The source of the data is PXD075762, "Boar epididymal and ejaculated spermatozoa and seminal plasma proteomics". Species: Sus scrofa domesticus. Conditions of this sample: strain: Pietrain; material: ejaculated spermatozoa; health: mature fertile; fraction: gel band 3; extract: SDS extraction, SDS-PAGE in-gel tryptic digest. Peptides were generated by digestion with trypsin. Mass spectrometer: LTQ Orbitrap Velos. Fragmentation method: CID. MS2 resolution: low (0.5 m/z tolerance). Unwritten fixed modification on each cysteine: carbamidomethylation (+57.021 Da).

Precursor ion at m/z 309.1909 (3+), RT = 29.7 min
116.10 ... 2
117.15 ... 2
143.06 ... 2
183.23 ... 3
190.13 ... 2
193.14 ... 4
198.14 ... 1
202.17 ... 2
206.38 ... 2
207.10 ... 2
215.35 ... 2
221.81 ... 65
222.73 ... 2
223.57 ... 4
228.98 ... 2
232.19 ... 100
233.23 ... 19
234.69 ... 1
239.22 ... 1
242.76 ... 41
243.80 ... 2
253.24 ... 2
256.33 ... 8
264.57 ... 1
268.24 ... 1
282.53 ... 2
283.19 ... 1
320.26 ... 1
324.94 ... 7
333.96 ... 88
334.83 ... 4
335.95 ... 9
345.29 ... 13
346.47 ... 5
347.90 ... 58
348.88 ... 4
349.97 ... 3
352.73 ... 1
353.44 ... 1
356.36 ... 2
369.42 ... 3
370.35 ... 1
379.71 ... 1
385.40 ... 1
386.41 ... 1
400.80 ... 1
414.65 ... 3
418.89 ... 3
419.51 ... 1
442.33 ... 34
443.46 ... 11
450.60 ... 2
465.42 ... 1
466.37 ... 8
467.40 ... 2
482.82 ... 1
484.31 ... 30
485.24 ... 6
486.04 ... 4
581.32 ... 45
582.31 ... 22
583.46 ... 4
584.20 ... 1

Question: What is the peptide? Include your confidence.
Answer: VRLDPIGR (confidence 98%)

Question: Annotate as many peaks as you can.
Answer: 232.19 [y(2)], 221.81 [y(4)^2+], 347.90 [b(6)^2+], 581.32 [b(5)], 242.76 [b(4)^2+], 442.33 [y(4)], 484.31 [b(4)], 582.31 [b(5) iso1], 345.29 [y(3)], 443.46 [y(4) iso1], 335.95 [y(6)^2+], 466.37 [b(4)-H2O], 256.33 [b(2)], 485.24 [b(4) iso1], 369.42 [b(3)], 467.40 [b(4)-H2O iso1]

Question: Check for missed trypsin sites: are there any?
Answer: Cleavage was missed after R2, for a total of 1.

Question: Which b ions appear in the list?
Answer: b2, b3, b4, b5 and b6.

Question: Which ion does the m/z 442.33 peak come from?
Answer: Ion: y(4). m/z: 442.33. Corresponds to the last 4 residues (PIGR), charge 1+.

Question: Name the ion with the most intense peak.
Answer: That's y(2) at m/z 232.19, in other words the last 2 residues (GR), charge 1+.